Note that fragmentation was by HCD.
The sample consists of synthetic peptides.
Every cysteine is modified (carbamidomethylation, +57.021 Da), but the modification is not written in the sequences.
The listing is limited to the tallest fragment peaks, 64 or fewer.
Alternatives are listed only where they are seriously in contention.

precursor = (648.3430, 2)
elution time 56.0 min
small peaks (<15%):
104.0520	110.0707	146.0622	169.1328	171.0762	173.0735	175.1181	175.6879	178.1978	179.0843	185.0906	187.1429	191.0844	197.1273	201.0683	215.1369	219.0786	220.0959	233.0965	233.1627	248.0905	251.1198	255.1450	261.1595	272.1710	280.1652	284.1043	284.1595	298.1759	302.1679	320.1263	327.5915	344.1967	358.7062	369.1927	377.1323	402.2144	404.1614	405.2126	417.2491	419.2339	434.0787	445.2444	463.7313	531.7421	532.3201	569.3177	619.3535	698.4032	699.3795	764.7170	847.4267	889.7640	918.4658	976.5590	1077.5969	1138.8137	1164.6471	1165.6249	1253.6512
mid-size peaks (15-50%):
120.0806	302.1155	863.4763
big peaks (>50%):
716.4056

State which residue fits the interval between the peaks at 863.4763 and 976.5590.
The gap is 113.0827, which matches leucine or isoleucine (L/I), residue mass 113.0841.

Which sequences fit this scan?
* MSTLFPSLFPR: firm

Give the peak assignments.
y1 +R (175.1181); y2 +P (272.1710); y3 +F (419.2339); y4 +L (532.3201); y5 +S (619.3535); y6 +P (716.4056); y6^2+ (358.7062); y7 +F (863.4763); y8 +L (976.5590); y9 +T (1077.5969); y10 +S (1164.6471); b2 +MS (219.0786); b3 +T (320.1263); y2-17 (255.1450); y3-17 (402.2144); y6-18 (698.4032); y6-17 (699.3795); b2-18 (201.0683); b3-18 (302.1155); a2 (191.0844); internal-PS (185.0906); internal-TL-28 (187.1429); internal-TL-18 (197.1273); internal-TL (215.1369); internal-LF-28 (233.1627); internal-LF (261.1595); internal-PSL-18 (280.1652); internal-STL-18 (284.1595); internal-PSL (298.1759); internal-STL (302.1679); internal-LFPS (445.2444); imm. M (104.0520); imm. F (120.0806)

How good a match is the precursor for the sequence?
The error is -2.3 ppm relative to the theoretical m/z of 648.3445.

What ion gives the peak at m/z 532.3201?
The ion observed at m/z 532.3201 is y4. It represents the last 4 residues (LFPR), charge 1+.

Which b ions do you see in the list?
b2 and b3.

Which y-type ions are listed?
y1, y2, y3, y4, y5, y6, y7, y8, y9 and y10.